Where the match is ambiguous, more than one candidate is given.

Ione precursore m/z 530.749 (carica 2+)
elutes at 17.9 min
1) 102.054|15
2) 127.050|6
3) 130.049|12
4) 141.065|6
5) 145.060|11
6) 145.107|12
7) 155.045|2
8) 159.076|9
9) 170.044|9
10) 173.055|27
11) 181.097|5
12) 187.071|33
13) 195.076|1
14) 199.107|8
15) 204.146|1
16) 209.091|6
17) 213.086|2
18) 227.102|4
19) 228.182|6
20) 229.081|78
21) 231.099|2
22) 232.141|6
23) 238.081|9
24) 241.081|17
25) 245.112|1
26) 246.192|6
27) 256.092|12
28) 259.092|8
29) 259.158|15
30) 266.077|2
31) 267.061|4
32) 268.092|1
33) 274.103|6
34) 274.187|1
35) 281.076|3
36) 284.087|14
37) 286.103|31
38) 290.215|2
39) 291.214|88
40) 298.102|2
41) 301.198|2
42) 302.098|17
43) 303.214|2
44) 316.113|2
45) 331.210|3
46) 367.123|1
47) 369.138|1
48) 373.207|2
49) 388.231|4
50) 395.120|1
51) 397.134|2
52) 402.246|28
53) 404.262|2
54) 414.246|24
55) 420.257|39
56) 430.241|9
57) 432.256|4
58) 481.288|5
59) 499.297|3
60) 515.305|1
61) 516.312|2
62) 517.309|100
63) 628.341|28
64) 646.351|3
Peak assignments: {"102.054": "imm. E", "145.060": "DG-28 internal", "145.107": "intact tag", "159.076": "GE-28 internal", "173.055": "DG internal", "187.071": "GE internal", "199.107": "EP-28 internal", "209.091": "EP-18 internal", "227.102": "EP internal", "229.081": "b2", "231.099": "EE-28 internal", "241.081": "EE-18 internal", "259.092": "EE internal", "268.092": "b3-18", "274.187": "y1-17", "284.087": "DGE-18 internal", "286.103": "b3", "291.214": "y1", "298.102": "GEE-18 internal", "302.098": "DGE internal", "316.113": "GEE internal", "397.134": "b4-18", "402.246": "y2-18", "420.257": "y2", "499.297": "y3-18", "517.309": "y3", "628.341": "y4-18", "646.351": "y4"}
Best candidate: [+42.0106]-ADGEEPEK[+144.1021] (confidence 99%)
Molecular formula: C41[13C]3H69N10[15N]O19 | Monoisotopic mass: 1059.4842 Da | Share of listed intensity explained: 77% | Backbone bonds with an ion: 6 of 7 | From protein: NEDD8-activating enzyme E1 catalytic subunit (UBA3, Q8TBC4) | Protein's organism: Homo sapiens | Stretches of unproven order: A1-D2

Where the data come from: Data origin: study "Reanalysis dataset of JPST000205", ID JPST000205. The material is from Homo sapiens. Conditions of this sample: strain: HCT116; material: cells; health: colorectal cancer; itraq mix: metastatic clone (116, 117) vs non-metastatic parent clone (114, 115). The protease used was trypsin. The instrument used was LTQ Orbitrap Velos.